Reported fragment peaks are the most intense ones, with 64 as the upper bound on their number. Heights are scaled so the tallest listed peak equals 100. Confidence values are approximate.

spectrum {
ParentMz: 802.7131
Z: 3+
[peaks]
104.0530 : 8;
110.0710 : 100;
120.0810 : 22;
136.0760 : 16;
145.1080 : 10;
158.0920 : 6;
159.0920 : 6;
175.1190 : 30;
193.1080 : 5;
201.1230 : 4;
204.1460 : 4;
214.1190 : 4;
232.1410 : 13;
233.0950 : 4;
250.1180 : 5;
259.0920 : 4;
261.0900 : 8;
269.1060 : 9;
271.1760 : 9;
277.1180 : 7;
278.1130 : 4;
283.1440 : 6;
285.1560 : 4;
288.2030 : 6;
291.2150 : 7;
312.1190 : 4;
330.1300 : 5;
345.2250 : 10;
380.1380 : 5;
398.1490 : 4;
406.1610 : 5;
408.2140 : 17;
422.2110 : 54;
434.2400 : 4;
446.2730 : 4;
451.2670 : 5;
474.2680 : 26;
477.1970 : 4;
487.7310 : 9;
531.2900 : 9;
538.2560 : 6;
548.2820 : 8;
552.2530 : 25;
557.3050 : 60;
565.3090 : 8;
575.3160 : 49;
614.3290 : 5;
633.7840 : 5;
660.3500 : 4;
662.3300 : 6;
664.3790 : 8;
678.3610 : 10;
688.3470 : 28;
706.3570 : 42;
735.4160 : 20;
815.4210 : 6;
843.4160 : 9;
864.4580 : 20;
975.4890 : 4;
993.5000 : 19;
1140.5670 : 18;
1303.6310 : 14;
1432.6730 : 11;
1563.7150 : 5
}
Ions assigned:
- y1 +R, 175.12
- y2 +L, 288.20
- y3 +Y, 451.27
- y4 +N, 565.31
- y5 +V, 664.38
- y6 +A, 735.42
- y7 +E, 864.46
- y8 +E, 993.50
- y9 +F, 1140.57
- y10 +Y, 1303.63
- y11 +E, 1432.67
- y12 +M, 1563.72
- b1 +(itraq4)-S, 232.14
- b2 +I, 345.23
- b3 +E, 474.27
- b4 +T, 575.32
- b5 +M, 706.36
- b6 +H, 843.42
- b6(2+), 422.21
- b7(2+) +M, 487.73
- b8(2+) +E, 552.25
- b9(2+) +Y, 633.78
- y1-NH3, 158.09
- y2-NH3, 271.18
- y3-NH3, 434.24
- y4-NH3, 548.28
- y8-H2O, 975.49
- b4-H2O, 557.31
- b5-H2O, 688.35
- a1, 204.15
- a3, 446.27
- a5, 678.36
- a6, 815.42
- VN internal, 214.12
- TM internal, 233.10
- NY-CO internal, 250.12
- EE internal, 259.09
- ME internal, 261.09
- MH internal, 269.11
- FE internal, 277.12
- NY internal, 278.11
- AVN internal, 285.16
- EEA-H2O internal, 312.12
- EEA internal, 330.13
- HME-H2O internal, 380.14
- HME internal, 398.15
- FEE internal, 406.16
- FEEA internal, 477.20
- imm. M, 104.05
- imm. H, 110.07
- imm. F, 120.08
- imm. Y, 136.08
- intact tag, 145.11
Best match: (itraq4)-SIETMHMEYFEEAVNYLR
P(correct): 99%
PTMs: an iTRAQ 4-plex tag on the N-terminus
Molecular formula: C104[13C]3H160N25[15N]O33S2
Theoretical neutral mass: 2405.1154 Da
Mass error: +0.9 ppm
Intensity explained: 91%
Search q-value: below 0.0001
Source protein: Acyl-coenzyme A thioesterase 2, mitochondrial (Acot2, Q9QYR9)
Protein positions: 240-257
Residues the ladder does not order: none

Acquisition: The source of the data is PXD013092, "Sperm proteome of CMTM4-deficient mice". organism=Mus musculus. Recorded for this sample: material: sperm; itraq mix: Cmtm4 knockout and wild type. The protein sample was treated with trypsin for digestion. The instrument in this experiment was Q Exactive.